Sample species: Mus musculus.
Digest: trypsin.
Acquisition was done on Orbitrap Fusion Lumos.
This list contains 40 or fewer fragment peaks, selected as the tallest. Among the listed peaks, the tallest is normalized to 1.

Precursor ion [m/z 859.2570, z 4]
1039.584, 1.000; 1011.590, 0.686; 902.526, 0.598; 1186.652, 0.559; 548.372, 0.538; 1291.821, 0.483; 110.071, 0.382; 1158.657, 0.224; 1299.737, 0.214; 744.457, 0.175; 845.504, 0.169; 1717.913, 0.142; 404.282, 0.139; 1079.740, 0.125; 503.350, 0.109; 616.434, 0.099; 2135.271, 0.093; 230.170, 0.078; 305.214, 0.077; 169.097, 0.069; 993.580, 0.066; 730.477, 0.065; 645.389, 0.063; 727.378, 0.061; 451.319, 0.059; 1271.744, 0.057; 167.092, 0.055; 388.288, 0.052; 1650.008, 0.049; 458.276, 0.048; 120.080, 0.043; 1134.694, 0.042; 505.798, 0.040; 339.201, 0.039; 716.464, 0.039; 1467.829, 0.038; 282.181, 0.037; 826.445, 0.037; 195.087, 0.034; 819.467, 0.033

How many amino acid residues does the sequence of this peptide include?
Residue count: 24.

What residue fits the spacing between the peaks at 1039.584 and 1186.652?
The spacing of 147.068 matches phenylalanine (F), whose residue mass is 147.068.

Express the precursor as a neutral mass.
Evaluating 4 × (m/z − 1.00728) gives 3432.999 Da.

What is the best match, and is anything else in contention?
1) (tmtpro)-VVLNDGHFIPALGFGTTVPDK(tmtpro)VPK(tmtpro)	confident, 99%

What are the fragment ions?
1039.58: b7; 1011.59: a7; 902.53: b6; 1186.65: b8; 548.37: y2; 1291.82: y6; 110.07: imm H; 1158.66: a8; 1299.74: b9; 744.46: int. VPDK(tmtpro); 845.50: b5; 404.28: b1; 1079.74: y4; 503.35: b2; 616.43: b3; 2135.27: y15; 305.21: tag ion; 169.10: int. PA; 730.48: b4; 645.39: int. PDK(tmtpro); 451.32: y1; 1271.74: a9; 167.09: int. GH-CO; 1650.01: y10; 120.08: imm F; 339.20: int. PALG; 1467.83: b11; 282.18: int. IPA; 195.09: int. GH; 819.47: b13²⁺